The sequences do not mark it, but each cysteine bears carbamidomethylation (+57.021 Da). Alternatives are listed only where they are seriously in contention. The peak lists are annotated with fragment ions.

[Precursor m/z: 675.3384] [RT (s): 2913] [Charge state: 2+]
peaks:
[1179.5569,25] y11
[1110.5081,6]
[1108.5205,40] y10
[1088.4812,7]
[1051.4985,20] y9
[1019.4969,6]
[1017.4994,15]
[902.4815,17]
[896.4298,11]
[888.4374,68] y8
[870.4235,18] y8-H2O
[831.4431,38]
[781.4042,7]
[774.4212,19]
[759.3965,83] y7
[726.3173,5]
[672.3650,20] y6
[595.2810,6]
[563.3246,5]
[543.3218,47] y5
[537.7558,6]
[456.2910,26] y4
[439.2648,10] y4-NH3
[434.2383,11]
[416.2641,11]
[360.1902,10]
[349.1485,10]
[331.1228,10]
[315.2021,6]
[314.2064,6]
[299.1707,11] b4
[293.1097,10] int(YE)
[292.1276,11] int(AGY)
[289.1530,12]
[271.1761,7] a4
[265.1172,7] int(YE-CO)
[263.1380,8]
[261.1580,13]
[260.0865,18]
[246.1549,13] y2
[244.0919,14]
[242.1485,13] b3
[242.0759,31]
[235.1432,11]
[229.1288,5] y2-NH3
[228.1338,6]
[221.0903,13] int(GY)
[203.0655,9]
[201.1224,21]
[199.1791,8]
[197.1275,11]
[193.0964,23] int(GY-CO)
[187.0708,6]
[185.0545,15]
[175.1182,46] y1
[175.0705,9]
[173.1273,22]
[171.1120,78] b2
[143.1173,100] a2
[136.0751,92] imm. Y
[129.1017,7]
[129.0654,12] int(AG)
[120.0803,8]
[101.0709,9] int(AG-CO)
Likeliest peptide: GIAGYESESPLAR (99%)
PTMs: none; Elemental formula: C58H92N16O21; Intensity explained: 65%; Bond coverage: 10 of 12; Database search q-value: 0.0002; Protein: ATP-binding protein (NITMOv2_0506, A0A0K2G8N2); Taxon: Nitrospira moscoviensis
Likely also present: DSGADAGPNFGLAR (2+), giving b2 203.0655, b3 260.0865, b4 331.1228, y5 563.3246, y7 774.4212, y8 831.4431, y9 902.4815, y10 1017.4994

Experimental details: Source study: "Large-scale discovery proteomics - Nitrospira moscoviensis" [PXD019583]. The sample was sourced from Nitrospira moscoviensis. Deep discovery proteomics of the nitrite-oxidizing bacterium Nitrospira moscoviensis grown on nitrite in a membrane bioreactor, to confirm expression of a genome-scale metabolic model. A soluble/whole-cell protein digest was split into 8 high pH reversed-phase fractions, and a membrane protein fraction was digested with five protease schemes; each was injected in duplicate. Conditions of this sample: run type: fraction series; strain: M-1; genome: NZ_CP011801.1; material: cells; medium: NOB mineral salts medium with nitrite; setting: membrane bioreactor, steady state; extract: soluble protein fraction, high pH reversed-phase fractionated; fraction: high pH fraction 3. The protease used was trypsin. The measurements were made on Q Exactive.